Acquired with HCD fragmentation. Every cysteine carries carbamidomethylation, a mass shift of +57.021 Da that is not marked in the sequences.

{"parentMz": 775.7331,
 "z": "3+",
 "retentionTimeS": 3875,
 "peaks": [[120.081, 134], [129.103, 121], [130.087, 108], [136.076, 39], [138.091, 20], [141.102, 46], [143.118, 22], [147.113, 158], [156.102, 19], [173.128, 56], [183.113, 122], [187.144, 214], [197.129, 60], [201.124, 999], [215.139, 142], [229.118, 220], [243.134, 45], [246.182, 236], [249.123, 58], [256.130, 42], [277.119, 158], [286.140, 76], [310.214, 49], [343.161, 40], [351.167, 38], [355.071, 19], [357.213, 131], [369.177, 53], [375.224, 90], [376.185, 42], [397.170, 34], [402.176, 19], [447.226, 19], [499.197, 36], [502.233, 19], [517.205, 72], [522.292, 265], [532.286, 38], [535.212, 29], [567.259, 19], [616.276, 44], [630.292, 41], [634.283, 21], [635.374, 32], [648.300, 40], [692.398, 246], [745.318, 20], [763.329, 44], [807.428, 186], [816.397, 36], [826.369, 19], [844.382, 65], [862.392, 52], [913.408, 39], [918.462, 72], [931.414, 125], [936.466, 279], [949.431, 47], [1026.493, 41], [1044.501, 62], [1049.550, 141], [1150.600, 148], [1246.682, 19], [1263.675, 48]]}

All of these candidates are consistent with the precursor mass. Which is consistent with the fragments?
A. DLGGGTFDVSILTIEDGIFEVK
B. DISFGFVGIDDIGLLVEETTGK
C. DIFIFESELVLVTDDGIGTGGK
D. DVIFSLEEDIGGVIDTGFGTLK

Answer: A (DLGGGTFDVSILTIEDGIFEVK).

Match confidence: secure
Fragment annotation: 120.081: immonium F | 129.103: y1-H2O | 130.087: y1-NH3 | 147.113: y1 | 187.144: internal LT-CO | 197.129: internal LT-H2O | 201.124: a2 | 215.139: internal LT | 229.118: b2 | 243.134: internal IE | 246.182: y2 | 249.123: internal TF | 277.119: internal FE | 286.140: b3 | 343.161: b4 | 357.213: y3-H2O | 375.224: y3 | 376.185: internal FEV | 447.226: internal GIFE | 522.292: y4 | 630.292: b7-H2O | 635.374: y5 | 648.300: b7 | 692.398: y6 | 745.318: b8-H2O | 763.329: b8 | 807.428: y7 | 844.382: b9-H2O | 862.392: b9 | 918.462: y8-H2O | 931.414: b10-H2O | 936.466: y8 | 949.431: b10 | 1044.501: b11-H2O | 1049.550: y9 | 1150.600: y10 | 1263.675: y11